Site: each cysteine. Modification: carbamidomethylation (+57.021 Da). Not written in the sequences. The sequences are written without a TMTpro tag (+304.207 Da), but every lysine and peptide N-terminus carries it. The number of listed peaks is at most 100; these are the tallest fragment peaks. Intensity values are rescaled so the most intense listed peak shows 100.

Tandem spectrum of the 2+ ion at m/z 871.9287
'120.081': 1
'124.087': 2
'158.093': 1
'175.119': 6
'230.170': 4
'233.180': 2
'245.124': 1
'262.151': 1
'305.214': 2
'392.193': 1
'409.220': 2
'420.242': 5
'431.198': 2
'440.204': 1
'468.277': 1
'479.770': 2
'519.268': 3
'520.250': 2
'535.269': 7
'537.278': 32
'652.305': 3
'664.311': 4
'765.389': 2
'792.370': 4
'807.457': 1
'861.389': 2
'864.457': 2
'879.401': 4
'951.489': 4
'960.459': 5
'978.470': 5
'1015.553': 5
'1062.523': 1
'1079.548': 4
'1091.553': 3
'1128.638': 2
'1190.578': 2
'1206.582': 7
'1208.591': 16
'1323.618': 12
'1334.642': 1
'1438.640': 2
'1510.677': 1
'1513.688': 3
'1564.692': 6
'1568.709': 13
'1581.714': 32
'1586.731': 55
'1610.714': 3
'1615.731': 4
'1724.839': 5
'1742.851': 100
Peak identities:
imm F: 120.08
y1-NH3+: 158.09
y1+: 175.12
y2-NH3+: 245.12
y2+: 262.15
cleaved tag: 305.21
y3-NH3+: 392.19
y3+: 409.22
b1+: 420.24
y4-H2O+: 519.27
y4-NH3+: 520.25
b2+: 535.27
y4+: 537.28
y5+: 652.31
b3+: 664.31
y6+: 765.39
b4+: 792.37
b5-H2O+: 861.39
y7+: 864.46
b5+: 879.40
y8+: 951.49
b6-H2O+: 960.46
b6+: 978.47
y9-NH3+: 1062.52
y9+: 1079.55
b7+: 1091.55
y10-H2O+: 1190.58
b8+: 1206.58
y10+: 1208.59
y11+: 1323.62
b9+: 1334.64
prec+: 1742.85
Candidate sequences:
* DDEQSVLDQFSR 99%
Precursor mass error: -0.9 ppm; Explained intensity: 63%; Bonds covered: 11 of 11; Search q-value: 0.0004; Protein: A-kinase anchor protein 2 isoform X4 (LOC103057419, A0A9F2PND9); Position in protein: 897-908; Organism: Python bivittatus; Stretches of unproven order: none

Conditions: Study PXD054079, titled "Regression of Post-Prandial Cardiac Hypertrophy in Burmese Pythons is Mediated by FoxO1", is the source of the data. Sampled organism(s): Python bivittatus. Recorded for this sample: material: heart ventricle tissue; mixed: pooled feeding timepoints (TMT multiplex). enzyme=trypsin. Measured on Q Exactive HF-X. Peaks come from MaxQuant's processed lists, in which most multiply charged fragments are given as 1+.